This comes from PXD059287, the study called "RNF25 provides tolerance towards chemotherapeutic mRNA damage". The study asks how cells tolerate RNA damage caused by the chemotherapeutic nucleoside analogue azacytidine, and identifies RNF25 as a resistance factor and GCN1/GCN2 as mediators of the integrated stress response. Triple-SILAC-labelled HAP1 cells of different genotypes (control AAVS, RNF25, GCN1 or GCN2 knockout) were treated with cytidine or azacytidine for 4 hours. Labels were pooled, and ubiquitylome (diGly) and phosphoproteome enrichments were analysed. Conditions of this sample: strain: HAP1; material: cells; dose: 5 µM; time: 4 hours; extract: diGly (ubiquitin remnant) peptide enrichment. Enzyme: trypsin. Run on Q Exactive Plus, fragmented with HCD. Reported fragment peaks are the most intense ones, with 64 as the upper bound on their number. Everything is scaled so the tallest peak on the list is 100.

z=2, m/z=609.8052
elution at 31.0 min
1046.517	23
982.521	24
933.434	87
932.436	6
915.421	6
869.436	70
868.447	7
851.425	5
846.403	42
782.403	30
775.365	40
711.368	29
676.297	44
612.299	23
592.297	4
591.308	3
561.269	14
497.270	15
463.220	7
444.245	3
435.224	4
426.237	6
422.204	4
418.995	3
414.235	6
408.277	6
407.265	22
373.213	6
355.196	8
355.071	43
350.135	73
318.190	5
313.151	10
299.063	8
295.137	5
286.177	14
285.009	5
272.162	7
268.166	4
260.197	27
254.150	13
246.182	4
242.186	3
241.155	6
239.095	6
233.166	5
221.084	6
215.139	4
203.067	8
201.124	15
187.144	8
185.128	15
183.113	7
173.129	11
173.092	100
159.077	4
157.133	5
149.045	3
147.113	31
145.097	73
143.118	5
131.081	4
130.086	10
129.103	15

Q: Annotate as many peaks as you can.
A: 131.081 -> internal SA-CO | 145.097 -> a2+ | 159.077 -> internal SA | 173.092 -> b2+ | 173.129 -> internal LS-CO | 183.113 -> internal LS-H2O | 185.128 -> y1+ | 201.124 -> internal LS | 254.150 -> internal ALS-H2O | 268.166 -> b3-H2O+ | 272.162 -> internal ALS | 286.177 -> b3+ | 355.196 -> b4-H2O+ | 373.213 -> b4+ | 414.235 -> y3+ | 426.237 -> b5-H2O+ | 444.245 -> b5+ | 497.270 -> y4-CH4SO+ | 561.269 -> y4+ | 612.299 -> y5-CH4SO+ | 676.297 -> y5+ | 711.368 -> y6-CH4SO+ | 775.365 -> y6+ | 782.403 -> y7-CH4SO+ | 846.403 -> y7+ | 869.436 -> y8-CH4SO+ | 915.421 -> y8-H2O+ | 933.434 -> y8+ | 982.521 -> y9-CH4SO+ | 1046.517 -> y9+

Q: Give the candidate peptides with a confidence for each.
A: TALSAVDM[Oxidation]TQR[Label:13C(6)15N(4)], probability 0.99